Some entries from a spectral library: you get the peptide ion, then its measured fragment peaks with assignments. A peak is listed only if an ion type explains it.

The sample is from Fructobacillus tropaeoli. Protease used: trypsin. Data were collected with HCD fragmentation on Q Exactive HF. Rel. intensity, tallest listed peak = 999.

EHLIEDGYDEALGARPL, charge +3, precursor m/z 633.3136
70.066 172 P immonium
84.045 143 E-H2O immonium
86.097 999 L/I immonium
88.040 67 D immonium
102.055 371 a(1)
110.072 52 H immonium
136.076 422 Y immonium
157.133 86 AL-CO internal
173.093 35 EA-CO internal
185.128 26 AL internal
201.087 35 EA internal
217.082 26 ED-CO internal
229.155 191 y(2)
245.077 223 ED internal
249.098 54 b(2)-H2O
267.109 111 b(2)
285.166 107 GAR internal
316.113 30 DEA internal
336.118 27 DGY internal
362.180 43 b(3)-H2O
368.229 29 y(3)-NH3
380.193 139 b(3)
385.254 51 y(3)
398.249 38 LGAR internal
451.147 27 DGYD internal
456.293 117 y(4)
493.277 75 b(4)
513.314 786 y(5)
626.399 241 y(6)
697.433 78 y(7)
Confidence: very high, 99%

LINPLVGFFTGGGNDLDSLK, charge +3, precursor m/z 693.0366
70.066 117 P immonium
72.081 277 V immonium
74.061 213 y(1)^2
84.081 44 K-NH3 immonium
86.097 999 L/I immonium
87.056 70 N immonium
88.040 21 D immonium
115.050 40 GG internal
120.081 849 F immonium
129.102 50 y(1)-H2O
130.086 37 y(1)-NH3
131.082 25 TG-CO internal
147.113 88 y(1)
159.076 55 TG internal
177.102 35 GF-CO internal
183.149 68 PL-CO internal
185.164 38 LV-CO internal
199.181 348 a(2)
205.097 23 GF internal
211.144 105 PL internal
212.103 67 NP internal
213.159 18 LV internal
221.128 47 FT-CO internal
227.175 160 b(2)
231.113 33 FT-H2O internal
249.123 32 FT internal
260.197 25 y(2)
279.171 21 y(5)-H2O^2
310.212 52 PLV internal
325.188 92 INP internal
341.217 69 b(3)
347.229 77 y(3)
410.275 20 a(4)
424.254 46 NPLV internal
438.271 31 b(4)
462.256 59 y(4)
575.336 37 y(5)
690.373 18 y(6)
707.442 20 b(7)
Confidence: very high, 99%

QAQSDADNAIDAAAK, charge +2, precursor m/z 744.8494
84.045 341 Q-NH3 immonium
84.081 146 K-NH3 immonium
86.097 305 L/I immonium
101.071 999 a(1)
129.103 319 y(1)-H2O
130.086 176 y(1)-NH3
147.113 335 y(1)
172.108 479 a(2)
182.093 277 b(2)-H2O
183.077 259 b(2)-NH3
200.103 513 b(2)
218.150 278 y(2)
289.186 237 y(3)
310.148 165 b(3)-H2O
311.135 552 b(3)-NH3
328.160 260 b(3)
360.225 338 y(4)
475.250 430 y(5)
Confidence: very high, 99%